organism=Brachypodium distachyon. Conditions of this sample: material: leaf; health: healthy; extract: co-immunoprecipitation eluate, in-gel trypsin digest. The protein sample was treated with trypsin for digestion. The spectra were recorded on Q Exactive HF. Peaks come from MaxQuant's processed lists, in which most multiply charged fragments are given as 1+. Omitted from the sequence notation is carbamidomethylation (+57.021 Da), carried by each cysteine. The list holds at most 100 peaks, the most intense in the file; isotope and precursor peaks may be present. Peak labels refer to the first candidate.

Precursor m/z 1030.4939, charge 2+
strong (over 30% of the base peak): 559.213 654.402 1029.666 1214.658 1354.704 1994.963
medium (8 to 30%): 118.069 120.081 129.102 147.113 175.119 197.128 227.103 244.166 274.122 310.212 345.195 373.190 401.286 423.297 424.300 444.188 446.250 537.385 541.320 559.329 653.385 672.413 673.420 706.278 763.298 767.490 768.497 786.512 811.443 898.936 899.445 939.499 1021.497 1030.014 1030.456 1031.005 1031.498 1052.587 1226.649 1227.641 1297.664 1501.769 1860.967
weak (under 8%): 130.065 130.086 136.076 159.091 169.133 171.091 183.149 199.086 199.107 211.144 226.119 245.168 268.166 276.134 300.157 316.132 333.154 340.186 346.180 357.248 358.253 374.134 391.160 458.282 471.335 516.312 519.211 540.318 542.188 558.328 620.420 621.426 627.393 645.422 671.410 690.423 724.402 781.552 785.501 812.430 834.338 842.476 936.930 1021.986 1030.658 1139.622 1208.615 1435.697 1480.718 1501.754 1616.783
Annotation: [(120.081, "imm. F"), (175.119, "y1"), (276.134, "internal-FGA"), (316.132, "b3"), (333.154, "internal-GFQ"), (391.160, "internal-FQD"), (401.286, "y3"), (444.188, "b4"), (516.312, "y4"), (542.188, "b5-17"), (559.213, "b5"), (653.385, "y5"), (706.278, "b6"), (724.402, "y6"), (763.298, "b7"), (811.443, "y7"), (834.338, "b8"), (939.499, "y8"), (1021.497, "precursor-18(2+)"), (1021.986, "precursor-17(2+)"), (1052.587, "y9"), (1139.622, "y10"), (1208.615, "y11-18"), (1226.649, "y11"), (1227.641, "y11 iso1"), (1297.664, "y12"), (1354.704, "y13"), (1501.769, "y14"), (1616.783, "y15")]
Call: [Gln->pyro-Glu]-QGFQDFGASSLQSAHDLLR, confident
Calculated monoisotopic mass: 2058.9759 Da; Intensity explained: 26%; Cleavages seen: 15 of 18; Source protein: Inosine-5'-monophosphate dehydrogenase (LOC100827925, I1GMN6); Residues: 453-471; Organism: Brachypodium distachyon; Stretches of unproven order: Q1-F3